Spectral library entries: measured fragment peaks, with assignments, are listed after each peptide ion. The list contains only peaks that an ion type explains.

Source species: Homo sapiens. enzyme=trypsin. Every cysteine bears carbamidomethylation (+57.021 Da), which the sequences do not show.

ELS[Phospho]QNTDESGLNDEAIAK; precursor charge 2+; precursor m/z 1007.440
[
331.230  197 <y3>
520.173  229 <b4-H2O>
531.313  165 <y5>
646.336  255 <y6>
652.233  200 <b5>
730.325  130 <y14-NH3^2>
736.260  164 <b6-NH3>
753.277  356 <b6>
760.386  999 <y7>
802.875  221 <y15^2>
930.485  111 <y9>
958.454  311 <precursor-H3PO4^2>
998.428  585 <precursor-H2O^2>
1017.520  128 <y10>
1018.531  138 <y10+i>
1066.373  162 <b9-H2O>
1084.377  447 <b9>
1146.571  282 <y11>
1362.641  245 <y13>
]
Probability: 0.99